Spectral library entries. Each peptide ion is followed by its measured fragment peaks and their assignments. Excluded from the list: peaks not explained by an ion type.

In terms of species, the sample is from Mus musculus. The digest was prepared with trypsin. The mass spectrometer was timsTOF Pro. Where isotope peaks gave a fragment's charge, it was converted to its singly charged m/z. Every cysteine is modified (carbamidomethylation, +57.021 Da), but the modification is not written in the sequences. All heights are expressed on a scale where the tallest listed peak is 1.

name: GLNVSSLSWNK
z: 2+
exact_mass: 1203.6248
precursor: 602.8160
peak_list:
  821.414: 1.000  # y7
  534.261: 0.624  # y4
  920.477: 0.287  # y8
  285.149: 0.247  # b3
  734.380: 0.245  # y6
  647.343: 0.189  # y5
  1034.526: 0.177  # y9
  447.225: 0.124  # y3
Confidence in the match: confident, 99%

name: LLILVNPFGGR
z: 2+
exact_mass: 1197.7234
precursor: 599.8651
peak_list:
  647.322: 1.000  # y6
  533.281: 0.883  # y5
  859.475: 0.660  # y8
  746.393: 0.406  # y7
  340.253: 0.226  # b3
  972.571: 0.148  # y9
  272.131: 0.105  # y3-NH3
  630.292: 0.095  # y6-NH3
  955.544: 0.067  # y9-NH3
  419.206: 0.058  # y4-NH3
  1085.659: 0.055  # y10
  516.252: 0.050  # y5-NH3
  666.442: 0.026  # b6
Confidence in the match: confident, 99%